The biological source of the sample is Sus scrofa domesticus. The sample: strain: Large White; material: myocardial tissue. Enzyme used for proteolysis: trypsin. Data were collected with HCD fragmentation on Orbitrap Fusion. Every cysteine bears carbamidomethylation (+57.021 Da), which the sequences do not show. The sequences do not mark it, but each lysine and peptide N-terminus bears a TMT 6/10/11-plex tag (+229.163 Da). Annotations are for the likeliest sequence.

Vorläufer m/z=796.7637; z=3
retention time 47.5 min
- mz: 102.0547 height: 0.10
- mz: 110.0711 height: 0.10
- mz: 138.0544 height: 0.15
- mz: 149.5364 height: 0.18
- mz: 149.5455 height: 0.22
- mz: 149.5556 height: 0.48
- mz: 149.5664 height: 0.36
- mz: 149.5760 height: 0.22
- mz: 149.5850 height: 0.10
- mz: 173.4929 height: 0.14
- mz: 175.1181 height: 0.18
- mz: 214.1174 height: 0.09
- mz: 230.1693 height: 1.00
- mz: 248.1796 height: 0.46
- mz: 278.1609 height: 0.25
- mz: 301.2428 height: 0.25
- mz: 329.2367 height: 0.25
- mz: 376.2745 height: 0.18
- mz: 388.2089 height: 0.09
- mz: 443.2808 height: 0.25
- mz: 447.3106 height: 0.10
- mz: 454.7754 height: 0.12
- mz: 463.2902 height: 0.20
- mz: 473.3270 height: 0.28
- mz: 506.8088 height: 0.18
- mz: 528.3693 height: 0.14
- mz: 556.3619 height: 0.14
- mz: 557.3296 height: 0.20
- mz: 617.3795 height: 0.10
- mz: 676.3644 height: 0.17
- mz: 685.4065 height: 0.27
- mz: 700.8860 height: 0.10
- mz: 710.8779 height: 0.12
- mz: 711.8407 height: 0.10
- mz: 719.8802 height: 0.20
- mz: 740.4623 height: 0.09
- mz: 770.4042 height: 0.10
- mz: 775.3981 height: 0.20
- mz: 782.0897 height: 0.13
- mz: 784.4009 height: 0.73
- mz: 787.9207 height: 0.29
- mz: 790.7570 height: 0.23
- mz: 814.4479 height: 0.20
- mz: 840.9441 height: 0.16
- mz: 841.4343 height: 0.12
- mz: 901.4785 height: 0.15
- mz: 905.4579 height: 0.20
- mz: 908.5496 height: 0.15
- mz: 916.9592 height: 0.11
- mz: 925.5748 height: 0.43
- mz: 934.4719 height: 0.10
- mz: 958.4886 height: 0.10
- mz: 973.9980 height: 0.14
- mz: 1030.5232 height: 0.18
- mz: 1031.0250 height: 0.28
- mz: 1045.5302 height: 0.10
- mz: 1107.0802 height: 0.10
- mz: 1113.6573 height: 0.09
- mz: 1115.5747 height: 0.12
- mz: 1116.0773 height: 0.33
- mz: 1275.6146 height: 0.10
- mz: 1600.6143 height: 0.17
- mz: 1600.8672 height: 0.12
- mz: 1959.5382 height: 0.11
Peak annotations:
* 230.1693 = whole tag
* 925.5748 = y7
* 787.9207 = y14 2+
* 1031.0250 = y18 2+ iso1
* 473.3270 = y2
* 685.4065 = b4
* 443.2808 = b2
* 329.2367 = b1
* 301.2428 = a1
* 790.7570 = precursor-H2O 3+
* 463.2902 = y7 2+
* 814.4479 = b5
* 557.3296 = y9 2+
* 506.8088 = y8 2+
* 1030.5232 = y18 2+
* 376.2745 = y1
* 901.4785 = b6
* 908.5496 = y7-NH3
* 556.3619 = b3
* 528.3693 = a3
* 454.7754 = y7-NH3 2+
* 916.9592 = y16 2+
* 1045.5302 = b8
* 958.4886 = b17 2+
* 102.0547 = imm. E
* 1275.6146 = b10
* 700.8860 = y12 2+
* 740.4623 = y5-NH3
* 1113.6573 = y9
Proposed peptide: VNLEESSGTETSPAGARPK 99%
Monoisotopic mass: 2387.2698 Da | Precursor error: -0.2 ppm | Measured neutral mass: 2387.269 Da | Residues the ladder does not order: T9-E10, P13-R17